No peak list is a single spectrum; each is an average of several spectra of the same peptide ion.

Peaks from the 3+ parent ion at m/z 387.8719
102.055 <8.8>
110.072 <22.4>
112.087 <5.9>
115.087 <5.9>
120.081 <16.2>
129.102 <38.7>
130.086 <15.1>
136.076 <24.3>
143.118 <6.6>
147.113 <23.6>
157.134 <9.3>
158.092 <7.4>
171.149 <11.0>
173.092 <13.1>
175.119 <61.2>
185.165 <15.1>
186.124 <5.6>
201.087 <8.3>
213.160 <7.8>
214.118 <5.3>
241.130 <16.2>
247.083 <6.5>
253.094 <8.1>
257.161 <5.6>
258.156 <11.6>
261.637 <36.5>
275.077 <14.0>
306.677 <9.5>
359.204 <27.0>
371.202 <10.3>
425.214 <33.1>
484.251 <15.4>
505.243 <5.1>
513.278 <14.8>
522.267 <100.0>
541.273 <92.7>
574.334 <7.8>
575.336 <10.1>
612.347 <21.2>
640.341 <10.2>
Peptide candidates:
#1 TRPEGVPSRY: 0.99
Modified residues: none
Source protein: Lipid A biosynthesis lauroyltransferase (lpxL, P0ACV0)
Matched peaks:
102.055 <8.8> = immonium E
110.072 <22.4> = ?
112.087 <5.9> = immonium R-NH3
115.087 <5.9> = ?
120.081 <16.2> = ?
129.102 <38.7> = ?
130.086 <15.1> = ?
136.076 <24.3> = immonium Y
143.118 <6.6> = ?
147.113 <23.6> = ?
157.134 <9.3> = ?
158.092 <7.4> = ?
171.149 <11.0> = ?
173.092 <13.1> = ?
175.119 <61.2> = ?
185.165 <15.1> = ?
186.124 <5.6> = ?
201.087 <8.3> = ?
213.160 <7.8> = ?
214.118 <5.3> = ?
241.130 <16.2> = b2-NH3
247.083 <6.5> = ?
253.094 <8.1> = ?
257.161 <5.6> = ?
258.156 <11.6> = b2
261.637 <36.5> = y4²⁺
275.077 <14.0> = ?
306.677 <9.5> = ?
359.204 <27.0> = ?
371.202 <10.3> = ?
425.214 <33.1> = y3
484.251 <15.4> = b4
505.243 <5.1> = y4-NH3
513.278 <14.8> = a5
522.267 <100.0> = y4
541.273 <92.7> = b5
574.334 <7.8> = ?
575.336 <10.1> = ?
612.347 <21.2> = a6
640.341 <10.2> = b6

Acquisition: Organism of origin: Escherichia coli. Ion dissociation was performed by HCD.